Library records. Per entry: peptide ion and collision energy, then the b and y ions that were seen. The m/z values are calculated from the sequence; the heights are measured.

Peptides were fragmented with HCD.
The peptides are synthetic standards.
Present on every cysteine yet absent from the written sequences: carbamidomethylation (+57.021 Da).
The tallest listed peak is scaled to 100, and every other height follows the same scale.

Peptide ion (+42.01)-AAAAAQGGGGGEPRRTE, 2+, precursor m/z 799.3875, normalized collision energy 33
• Mz 185.092; intensity 44; ann b2+
• Mz 256.129; intensity 97; ann b3+
• Mz 327.166; intensity 100; ann b4+
• Mz 398.203; intensity 33; ann b5+
• Mz 405.209; intensity 9; ann y3+
• Mz 451.228; intensity 5; ann y8++
• Mz 536.760; intensity 10; ann y11++
• Mz 583.283; intensity 7; ann b7+
• Mz 600.789; intensity 13; ann y12++
• Mz 636.308; intensity 17; ann y13++
• Mz 658.363; intensity 53; ann y5+
• Mz 675.337; intensity 14; ann b15++
• Mz 707.345; intensity 10; ann y15++
• Mz 725.861; intensity 8; ann b16++
• Mz 742.864; intensity 9; ann y16++
• Mz 1072.513; intensity 13; ann y11+
• Mz 1271.609; intensity 7; ann y13+

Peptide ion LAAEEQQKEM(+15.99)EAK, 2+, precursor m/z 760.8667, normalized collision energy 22
• Mz 147.113; intensity 25; ann y1+
• Mz 185.128; intensity 14; ann b2+
• Mz 218.150; intensity 61; ann y2+
• Mz 256.166; intensity 9; ann b3+
• Mz 347.193; intensity 9; ann y3+
• Mz 385.208; intensity 23; ann b4+
• Mz 494.228; intensity 20; ann y4+
• Mz 504.245; intensity 3; ann y8++
• Mz 514.251; intensity 17; ann b5+
• Mz 568.766; intensity 17; ann y9++
• Mz 587.774; intensity 6; ann b10++
• Mz 623.271; intensity 23; ann y5+
• Mz 633.288; intensity 32; ann y10++
• Mz 642.309; intensity 16; ann b6+
• Mz 652.295; intensity 14; ann b11++
• Mz 668.806; intensity 100; ann y11++
• Mz 687.814; intensity 42; ann b12++
• Mz 704.325; intensity 26; ann y12++
• Mz 751.365; intensity 20; ann y6+
• Mz 770.368; intensity 17; ann b7+
• Mz 879.424; intensity 16; ann y7+
• Mz 898.463; intensity 13; ann b8+
• Mz 1007.483; intensity 19; ann y8+
• Mz 1027.505; intensity 16; ann b9+
• Mz 1136.525; intensity 17; ann y9+
• Mz 1174.541; intensity 3; ann b10+
• Mz 1303.583; intensity 30; ann b11+
• Mz 1336.605; intensity 4; ann y11+
• Mz 1374.621; intensity 17; ann b12+

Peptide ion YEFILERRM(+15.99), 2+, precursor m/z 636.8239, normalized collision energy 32
• Mz 166.053; intensity 4; ann y1+
• Mz 293.113; intensity 100; ann b2+
• Mz 322.154; intensity 4; ann y2+
• Mz 440.182; intensity 59; ann b3+
• Mz 478.255; intensity 23; ann y3+
• Mz 490.771; intensity 48; ann y7++
• Mz 553.266; intensity 15; ann b4+
• Mz 554.301; intensity 37; ann b8++
• Mz 555.292; intensity 3; ann y8++
• Mz 666.350; intensity 6; ann b5+
• Mz 720.382; intensity 3; ann y5+
• Mz 795.392; intensity 9; ann b6+
• Mz 833.466; intensity 2; ann y6+
• Mz 951.493; intensity 8; ann b7+
• Mz 980.535; intensity 3; ann y7+
• Mz 1109.577; intensity 10; ann y8+

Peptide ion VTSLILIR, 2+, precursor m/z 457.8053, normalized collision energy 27
• Mz 175.119; intensity 9; ann y1+
• Mz 201.123; intensity 36; ann b2+
• Mz 257.689; intensity 1; ann y4++
• Mz 288.155; intensity 6; ann b3+
• Mz 288.203; intensity 6; ann y2+
• Mz 401.239; intensity 3; ann b4+
• Mz 401.287; intensity 26; ann y3+
• Mz 408.271; intensity 2; ann y7++
• Mz 514.371; intensity 79; ann y4+
• Mz 627.455; intensity 18; ann y5+
• Mz 714.487; intensity 100; ann y6+
• Mz 815.535; intensity 40; ann y7+